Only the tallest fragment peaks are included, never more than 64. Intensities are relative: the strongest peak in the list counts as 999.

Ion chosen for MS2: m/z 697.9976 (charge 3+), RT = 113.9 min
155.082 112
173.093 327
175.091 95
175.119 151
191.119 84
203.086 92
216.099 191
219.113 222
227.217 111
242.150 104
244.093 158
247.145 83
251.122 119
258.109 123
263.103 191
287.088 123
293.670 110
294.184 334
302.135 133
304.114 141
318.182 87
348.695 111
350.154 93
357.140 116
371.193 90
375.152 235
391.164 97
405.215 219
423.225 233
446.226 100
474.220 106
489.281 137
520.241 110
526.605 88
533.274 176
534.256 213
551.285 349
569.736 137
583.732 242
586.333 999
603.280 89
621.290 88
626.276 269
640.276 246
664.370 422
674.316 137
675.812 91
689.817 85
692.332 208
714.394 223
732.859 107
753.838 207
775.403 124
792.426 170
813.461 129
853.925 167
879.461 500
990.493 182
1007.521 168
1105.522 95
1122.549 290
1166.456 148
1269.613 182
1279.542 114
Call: ATSN(deam)VFAMFDQSQIQEFK [98%]
Calculated monoisotopic mass: 2090.9619 Da | Precursor error: +4.3 ppm | Intensity explained: 63% | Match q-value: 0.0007 | Order taken from the database: A1-T2, S3-N4, F17-K18
Ions assigned: {"155.082": "b2-18", "173.093": "b2", "175.091": "int AM-28", "191.119": "int FA-28", "203.086": "int AM", "216.099": "int QS", "219.113": "int FA", "242.150": "int QI", "244.093": "int DQ", "247.145": "int VF", "258.109": "int QE", "263.103": "int FD", "294.184": "y2", "302.135": "int SN(deam)V", "304.114": "int TSN(deam)", "318.182": "int VFA", "350.154": "int FAM", "357.140": "b4-18", "371.193": "int IQE", "375.152": "b4", "391.164": "int FDQ", "405.215": "y3-18", "423.225": "y3", "446.226": "a5", "474.220": "b5", "533.274": "y4-18", "534.256": "y4-17", "551.285": "y4", "603.280": "b6-18", "621.290": "b6", "664.370": "y5", "674.316": "b7-18", "692.332": "b7", "775.403": "y6-17", "792.426": "y6", "879.461": "y7", "990.493": "y8-17", "1007.521": "y8", "1105.522": "y9-17", "1122.549": "y9", "1269.613": "y10"}

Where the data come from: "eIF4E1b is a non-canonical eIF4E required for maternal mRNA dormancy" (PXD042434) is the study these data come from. Sample origin: Danio rerio. Digestion enzyme: trypsin. Dissociation method: HCD.